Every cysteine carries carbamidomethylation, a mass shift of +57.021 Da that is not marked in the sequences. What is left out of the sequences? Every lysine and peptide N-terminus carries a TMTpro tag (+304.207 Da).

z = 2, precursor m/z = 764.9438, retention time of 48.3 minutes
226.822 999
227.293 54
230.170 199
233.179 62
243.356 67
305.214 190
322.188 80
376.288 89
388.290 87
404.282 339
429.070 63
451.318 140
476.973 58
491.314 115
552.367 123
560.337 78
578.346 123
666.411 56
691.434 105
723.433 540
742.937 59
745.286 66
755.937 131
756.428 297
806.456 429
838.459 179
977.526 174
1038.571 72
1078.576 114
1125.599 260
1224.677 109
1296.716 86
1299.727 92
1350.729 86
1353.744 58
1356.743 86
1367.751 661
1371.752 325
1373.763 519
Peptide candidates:
* VSSIDGNTK, 99%
Modifications: only the fixed ones
Formula: C53[13C]14H115N13[15N]4O22
Monoisotopic mass: 1527.8754 Da
Mass error: -1.5 ppm
Intensity explained: 48%
Bonds covered: 8 of 8
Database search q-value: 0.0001
Measured neutral mass: 1527.873 Da
Residues whose order the peaks leave open: none
Fragment matches:
- 305.214: tag ion
- 376.288: a1
- 404.282: b1
- 451.318: y1
- 491.314: b2
- 552.367: y2
- 560.337: b3-H2O
- 578.346: b3
- 666.411: y3
- 691.434: b4
- 723.433: y4
- 755.937: precursor-H2O++
- 756.428: precursor-NH3++
- 806.456: b5
- 838.459: y5
- 977.526: b7
- 1038.571: y7
- 1078.576: b8
- 1125.599: y8

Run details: Proteolytic enzyme: trypsin. Instrument of acquisition: Orbitrap Fusion Lumos.